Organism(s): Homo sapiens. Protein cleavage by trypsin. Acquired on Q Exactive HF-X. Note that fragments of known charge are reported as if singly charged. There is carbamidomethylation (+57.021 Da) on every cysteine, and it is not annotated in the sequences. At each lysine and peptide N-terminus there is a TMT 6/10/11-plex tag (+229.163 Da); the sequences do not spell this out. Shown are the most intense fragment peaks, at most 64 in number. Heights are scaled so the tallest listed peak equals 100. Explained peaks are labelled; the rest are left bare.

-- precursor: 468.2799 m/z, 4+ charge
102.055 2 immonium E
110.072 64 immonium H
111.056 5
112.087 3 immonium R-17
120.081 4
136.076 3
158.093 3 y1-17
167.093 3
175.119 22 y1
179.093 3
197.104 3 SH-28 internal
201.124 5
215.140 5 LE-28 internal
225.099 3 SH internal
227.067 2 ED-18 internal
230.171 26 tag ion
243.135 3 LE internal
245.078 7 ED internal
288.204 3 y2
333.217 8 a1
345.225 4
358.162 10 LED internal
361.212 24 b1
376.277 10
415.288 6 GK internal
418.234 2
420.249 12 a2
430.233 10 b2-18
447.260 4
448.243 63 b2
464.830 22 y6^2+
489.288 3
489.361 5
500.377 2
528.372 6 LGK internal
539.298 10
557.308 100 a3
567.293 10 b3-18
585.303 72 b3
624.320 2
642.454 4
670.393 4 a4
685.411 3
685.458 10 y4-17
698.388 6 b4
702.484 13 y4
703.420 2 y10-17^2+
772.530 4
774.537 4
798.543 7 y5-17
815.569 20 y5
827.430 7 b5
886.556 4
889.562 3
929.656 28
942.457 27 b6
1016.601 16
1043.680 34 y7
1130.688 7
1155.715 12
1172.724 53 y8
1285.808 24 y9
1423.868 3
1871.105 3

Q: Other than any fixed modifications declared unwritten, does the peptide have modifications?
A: No, none to report.

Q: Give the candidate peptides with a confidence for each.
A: MSHLEDILGKLR [confident, 99%]

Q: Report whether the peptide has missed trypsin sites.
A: The peptide has 1, after K10.

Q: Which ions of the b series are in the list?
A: b1, b2, b3, b4, b5 and b6.

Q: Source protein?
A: SUN domain-containing protein 1 (SUN1, O94901), residues 435 to 446.

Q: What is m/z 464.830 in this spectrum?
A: m/z 464.830 corresponds to y6^2+, i.e. the last 6 residues (ILGKLR), charge 2+.